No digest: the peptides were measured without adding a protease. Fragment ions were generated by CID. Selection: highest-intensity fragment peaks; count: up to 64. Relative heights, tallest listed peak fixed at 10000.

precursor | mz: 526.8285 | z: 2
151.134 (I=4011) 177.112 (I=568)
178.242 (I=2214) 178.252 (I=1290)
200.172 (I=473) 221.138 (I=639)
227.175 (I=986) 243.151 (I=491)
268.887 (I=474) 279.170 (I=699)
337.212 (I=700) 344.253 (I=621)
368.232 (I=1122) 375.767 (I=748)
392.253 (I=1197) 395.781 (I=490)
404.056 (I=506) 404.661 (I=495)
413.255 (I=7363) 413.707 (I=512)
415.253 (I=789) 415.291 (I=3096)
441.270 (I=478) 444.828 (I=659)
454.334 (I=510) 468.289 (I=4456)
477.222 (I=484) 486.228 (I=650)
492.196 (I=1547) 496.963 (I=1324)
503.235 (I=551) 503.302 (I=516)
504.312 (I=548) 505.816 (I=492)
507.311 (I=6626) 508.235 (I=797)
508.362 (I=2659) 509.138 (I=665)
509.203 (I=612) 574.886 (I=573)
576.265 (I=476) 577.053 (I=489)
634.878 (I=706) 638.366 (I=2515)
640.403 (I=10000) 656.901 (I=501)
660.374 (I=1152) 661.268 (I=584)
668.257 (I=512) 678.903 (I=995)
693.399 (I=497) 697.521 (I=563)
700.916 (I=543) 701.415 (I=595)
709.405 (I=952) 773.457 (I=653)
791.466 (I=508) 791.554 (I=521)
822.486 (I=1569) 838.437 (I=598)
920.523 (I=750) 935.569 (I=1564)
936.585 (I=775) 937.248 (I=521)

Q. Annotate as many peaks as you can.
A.
y3+ +LLV	344.253
y4+ +A	415.291
y7+ +PGA	640.403
b2+ +LL	227.175
b3+ +W	413.255
b6+ +PGA	638.366
b7+ +A	709.405
b8+ +L	822.486
b9+ +L	935.569

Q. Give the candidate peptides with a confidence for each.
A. LLWPGAALLV
How sure: secure, 99%

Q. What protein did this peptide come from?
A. Linker for activation of T-cells family member 2 (LAT2, Q9GZY6), residues 7 to 16.

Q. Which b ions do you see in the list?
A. b2, b3, b6, b7, b8 and b9.